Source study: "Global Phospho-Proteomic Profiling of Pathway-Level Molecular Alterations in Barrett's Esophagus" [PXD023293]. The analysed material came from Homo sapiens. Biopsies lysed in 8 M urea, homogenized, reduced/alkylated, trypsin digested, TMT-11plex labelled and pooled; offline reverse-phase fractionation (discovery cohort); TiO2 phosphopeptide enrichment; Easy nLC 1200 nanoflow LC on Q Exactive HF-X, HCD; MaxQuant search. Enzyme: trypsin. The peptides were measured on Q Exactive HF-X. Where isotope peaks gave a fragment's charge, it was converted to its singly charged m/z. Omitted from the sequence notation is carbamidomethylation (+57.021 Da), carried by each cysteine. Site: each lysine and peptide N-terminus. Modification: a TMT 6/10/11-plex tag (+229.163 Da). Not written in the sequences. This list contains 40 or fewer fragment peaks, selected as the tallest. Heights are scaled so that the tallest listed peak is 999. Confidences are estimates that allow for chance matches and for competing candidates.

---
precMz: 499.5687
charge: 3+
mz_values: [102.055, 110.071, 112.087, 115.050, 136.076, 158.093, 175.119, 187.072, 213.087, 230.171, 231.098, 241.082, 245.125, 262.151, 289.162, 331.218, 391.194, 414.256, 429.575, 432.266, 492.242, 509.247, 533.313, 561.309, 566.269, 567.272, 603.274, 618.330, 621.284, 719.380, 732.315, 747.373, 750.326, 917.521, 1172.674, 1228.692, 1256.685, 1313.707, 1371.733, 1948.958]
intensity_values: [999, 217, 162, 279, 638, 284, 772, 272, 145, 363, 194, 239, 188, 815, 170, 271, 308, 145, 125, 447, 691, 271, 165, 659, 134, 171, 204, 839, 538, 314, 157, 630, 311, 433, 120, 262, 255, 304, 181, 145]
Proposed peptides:
- TTEGEEETESR, high
Molecular formula: C56[13C]4H98N15[15N]O28
Error: +0.1 ppm
Backbone bonds with an ion: 10 of 10
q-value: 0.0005
Taxon: Homo sapiens
Precursor neutral mass: 1495.684 Da
Fragment assignments: Imm-E 102.055 | b4 618.330 | y2 262.151 | y1 175.119 | y4 492.242 | b3 561.309 | b5 747.373 | y5 621.284 | b2 432.266 | intact tag 230.171 | a5 719.380 | y6 750.326 | y3 391.194 | y1-17 158.093 | int EG 187.072 | b1 331.218 | y5-18 603.274 | int TE 231.098 | y2-17 245.125 | a3 533.313 | Imm-R-17 112.087 | y6-18 732.315 | int TE-18 213.087 | b2-18 414.256